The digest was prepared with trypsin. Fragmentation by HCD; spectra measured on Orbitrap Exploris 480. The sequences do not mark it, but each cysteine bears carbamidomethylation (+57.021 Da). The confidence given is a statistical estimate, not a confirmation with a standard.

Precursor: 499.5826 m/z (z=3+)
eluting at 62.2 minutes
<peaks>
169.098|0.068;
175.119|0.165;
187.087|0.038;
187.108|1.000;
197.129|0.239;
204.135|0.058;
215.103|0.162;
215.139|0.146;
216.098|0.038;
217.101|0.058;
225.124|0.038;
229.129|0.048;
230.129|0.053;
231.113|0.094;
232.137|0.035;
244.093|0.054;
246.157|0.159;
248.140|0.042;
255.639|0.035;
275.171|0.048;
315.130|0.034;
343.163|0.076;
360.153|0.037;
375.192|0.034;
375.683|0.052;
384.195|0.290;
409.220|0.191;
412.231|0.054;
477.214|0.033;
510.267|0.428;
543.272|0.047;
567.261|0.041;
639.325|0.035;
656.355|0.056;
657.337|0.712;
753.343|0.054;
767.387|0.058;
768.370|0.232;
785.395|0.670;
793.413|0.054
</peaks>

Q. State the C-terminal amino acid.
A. Lysine, written K.

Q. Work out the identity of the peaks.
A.
187.108	y(2)-NH3
204.135	y(2)
215.139	a(2)
225.124	b(2)-H2O
275.171	y(3)
315.130	internal-NEA
412.231	y(4)
543.272	y(5)
639.325	y(6)-NH3
656.355	y(6)
793.413	y(7)

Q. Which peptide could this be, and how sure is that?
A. EINEAFHLMHAGK (prob. 0.99)